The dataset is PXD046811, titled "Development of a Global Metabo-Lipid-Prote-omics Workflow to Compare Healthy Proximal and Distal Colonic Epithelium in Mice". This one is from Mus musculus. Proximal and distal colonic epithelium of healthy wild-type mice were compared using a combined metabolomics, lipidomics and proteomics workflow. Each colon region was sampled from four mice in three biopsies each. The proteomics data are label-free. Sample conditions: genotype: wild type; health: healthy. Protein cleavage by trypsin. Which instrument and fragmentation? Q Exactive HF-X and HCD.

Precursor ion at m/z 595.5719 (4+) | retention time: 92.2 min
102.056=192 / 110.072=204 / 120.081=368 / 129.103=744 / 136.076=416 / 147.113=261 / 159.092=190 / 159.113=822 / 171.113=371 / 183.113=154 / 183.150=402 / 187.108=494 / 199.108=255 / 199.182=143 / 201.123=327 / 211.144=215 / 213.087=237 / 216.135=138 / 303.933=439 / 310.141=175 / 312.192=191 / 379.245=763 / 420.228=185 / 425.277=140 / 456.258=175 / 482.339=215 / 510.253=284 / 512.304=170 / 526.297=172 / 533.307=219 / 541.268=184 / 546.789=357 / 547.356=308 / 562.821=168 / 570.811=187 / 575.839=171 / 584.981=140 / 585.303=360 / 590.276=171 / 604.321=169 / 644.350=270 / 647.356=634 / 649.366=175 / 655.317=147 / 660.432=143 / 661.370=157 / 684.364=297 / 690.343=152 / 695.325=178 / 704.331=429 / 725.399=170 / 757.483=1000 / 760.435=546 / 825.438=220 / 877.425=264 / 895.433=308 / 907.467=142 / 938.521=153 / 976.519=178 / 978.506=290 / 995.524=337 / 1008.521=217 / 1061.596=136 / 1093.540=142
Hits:
#1 TPLLSDIRIDYPPDVVEHATK (high)
Modified residues: none
Bond coverage: 12 of 20
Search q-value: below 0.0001
Protein match: Inter-alpha-trypsin inhibitor heavy chain H5 (Itih5, Q8BJD1)
Protein's organism: Mus musculus
Stretches of unproven order: T1-P2, I7-D10, P13-V15, H18-T20
Peak labels:
- 102.056: imm E
- 110.072: imm H
- 129.103: y1-H2O
- 136.076: imm Y
- 147.113: y1
- 171.113: a2
- 199.108: b2
- 310.141: internal PPD
- 312.192: b3
- 425.277: b4
- 456.258: y4
- 512.304: b5
- 546.789: y10^2
- 562.821: b10^2
- 584.981: y15^3
- 585.303: y5
- 644.350: b11^2
- 684.364: y6
- 995.524: y9